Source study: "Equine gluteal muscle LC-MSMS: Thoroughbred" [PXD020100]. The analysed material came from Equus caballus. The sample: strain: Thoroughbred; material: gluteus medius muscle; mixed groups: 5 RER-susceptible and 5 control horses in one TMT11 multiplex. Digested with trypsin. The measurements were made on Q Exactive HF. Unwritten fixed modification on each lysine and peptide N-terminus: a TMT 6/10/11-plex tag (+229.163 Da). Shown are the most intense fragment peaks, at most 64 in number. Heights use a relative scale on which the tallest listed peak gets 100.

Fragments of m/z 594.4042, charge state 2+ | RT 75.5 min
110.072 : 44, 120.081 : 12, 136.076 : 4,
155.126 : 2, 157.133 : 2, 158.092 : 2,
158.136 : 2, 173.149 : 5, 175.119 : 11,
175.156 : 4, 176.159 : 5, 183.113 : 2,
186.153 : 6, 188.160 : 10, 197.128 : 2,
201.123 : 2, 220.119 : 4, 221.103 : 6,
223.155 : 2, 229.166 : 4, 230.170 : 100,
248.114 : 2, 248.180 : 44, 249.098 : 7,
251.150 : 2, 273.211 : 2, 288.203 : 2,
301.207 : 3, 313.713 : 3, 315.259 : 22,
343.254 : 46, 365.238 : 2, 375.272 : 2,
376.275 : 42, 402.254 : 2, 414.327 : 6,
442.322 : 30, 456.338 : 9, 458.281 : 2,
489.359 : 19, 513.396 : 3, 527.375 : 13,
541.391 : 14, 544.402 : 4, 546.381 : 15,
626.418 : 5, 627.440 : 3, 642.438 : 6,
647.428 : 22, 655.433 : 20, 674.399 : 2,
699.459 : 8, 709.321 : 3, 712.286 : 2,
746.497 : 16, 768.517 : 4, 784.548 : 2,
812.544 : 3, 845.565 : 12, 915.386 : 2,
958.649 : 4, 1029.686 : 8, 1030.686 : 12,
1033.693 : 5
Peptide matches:
- LVVTGLK (99%)
Mass error: -9.8 ppm; Bond coverage: 6 of 6; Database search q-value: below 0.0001; Protein match: Titin (TTN, A0A5F5PKC5); Neutral mass: 1186.794 Da; Order not shown by the fragments: none
Peak identities:
ion	m/z
whole tag	230.170
a1	315.259
b1	343.254
y5-NH3^2	365.238
y1	376.275
a2	414.327
b2	442.322
y2	489.359
a3	513.396
b3	541.391
y3	546.381
b4	642.438
y4	647.428
b5	699.459
y5	746.497
a6	784.548
b6	812.544
y6	845.565
Looks chimeric with: ILAQITGTEHLK (3+, m/z 594.70): b2 456.338, b3 527.375, y3 626.418, b4 655.433, b5 768.517